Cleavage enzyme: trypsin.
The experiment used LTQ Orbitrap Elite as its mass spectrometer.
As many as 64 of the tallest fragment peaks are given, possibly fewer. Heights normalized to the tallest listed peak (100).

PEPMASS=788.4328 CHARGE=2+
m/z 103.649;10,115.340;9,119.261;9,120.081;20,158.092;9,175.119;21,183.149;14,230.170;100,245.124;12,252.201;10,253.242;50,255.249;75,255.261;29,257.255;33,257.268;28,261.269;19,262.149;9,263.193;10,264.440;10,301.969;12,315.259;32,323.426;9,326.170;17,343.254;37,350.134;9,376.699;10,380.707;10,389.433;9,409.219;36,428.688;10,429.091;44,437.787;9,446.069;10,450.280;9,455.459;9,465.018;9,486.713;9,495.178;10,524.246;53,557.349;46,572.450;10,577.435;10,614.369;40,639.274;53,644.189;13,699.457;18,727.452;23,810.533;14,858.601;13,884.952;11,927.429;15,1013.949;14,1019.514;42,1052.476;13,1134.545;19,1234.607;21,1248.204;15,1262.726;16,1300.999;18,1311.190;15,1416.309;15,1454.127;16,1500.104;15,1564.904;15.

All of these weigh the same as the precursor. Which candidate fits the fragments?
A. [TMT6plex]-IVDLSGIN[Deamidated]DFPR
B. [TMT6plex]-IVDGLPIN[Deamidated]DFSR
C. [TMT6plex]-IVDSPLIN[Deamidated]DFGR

Chosen: B ([TMT6plex]-IVDGLPIN[Deamidated]DFSR). Compare the matched b and y ions: 5 for A, 11 for B and 5 for C.

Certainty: 0.99
Marked peaks: immonium F (120.081), y1-NH3 (158.092), y1 (175.119), tag ion (230.170), y2-NH3 (245.124), y2 (262.149), a1 (315.259), int. PIN[Deamidated] (326.170), b1 (343.254), int. DFS (350.134), y3 (409.219), y4 (524.246), b3 (557.349), b4 (614.369), y5 (639.274), a5 (699.457), b5 (727.452), y9 (1019.514), y10 (1134.545)